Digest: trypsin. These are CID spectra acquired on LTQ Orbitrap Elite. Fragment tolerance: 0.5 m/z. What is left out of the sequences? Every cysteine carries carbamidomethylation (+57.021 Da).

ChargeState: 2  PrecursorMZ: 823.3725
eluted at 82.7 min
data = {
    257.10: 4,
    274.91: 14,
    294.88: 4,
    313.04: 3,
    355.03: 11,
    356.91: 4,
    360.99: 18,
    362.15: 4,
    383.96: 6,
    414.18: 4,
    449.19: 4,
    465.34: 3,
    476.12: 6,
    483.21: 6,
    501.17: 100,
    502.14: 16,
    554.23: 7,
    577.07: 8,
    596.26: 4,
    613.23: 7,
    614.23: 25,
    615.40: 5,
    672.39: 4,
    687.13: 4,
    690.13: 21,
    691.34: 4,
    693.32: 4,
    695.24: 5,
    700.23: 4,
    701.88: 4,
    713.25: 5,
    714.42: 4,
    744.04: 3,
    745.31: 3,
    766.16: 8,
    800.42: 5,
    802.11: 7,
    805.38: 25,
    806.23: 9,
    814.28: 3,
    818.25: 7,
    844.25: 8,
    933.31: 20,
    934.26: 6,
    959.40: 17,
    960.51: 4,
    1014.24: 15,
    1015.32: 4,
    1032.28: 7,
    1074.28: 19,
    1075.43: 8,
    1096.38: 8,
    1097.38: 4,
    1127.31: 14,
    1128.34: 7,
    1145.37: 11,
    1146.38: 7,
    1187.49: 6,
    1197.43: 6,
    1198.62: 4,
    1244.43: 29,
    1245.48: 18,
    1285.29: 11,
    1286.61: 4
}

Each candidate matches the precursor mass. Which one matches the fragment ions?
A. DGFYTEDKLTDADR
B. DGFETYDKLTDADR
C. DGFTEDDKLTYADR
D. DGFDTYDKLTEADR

B fits best. b and y ions that find a matching peak: 10 for A, 12 for B, 5 for C and 4 for D.

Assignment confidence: confident
Fragment ions:
y3: 360.99
y4: 476.12
y5: 577.07
y6: 690.13
y7: 818.25
y8: 933.31
y9: 1096.38
y10: 1197.43
b6: 713.25
b11: 1285.29
b6-H2O: 695.24
precursor-H2O^2: 814.28
y3 isotope: 362.15
y8 isotope: 934.26
y9 isotope: 1097.38
y10 isotope: 1198.62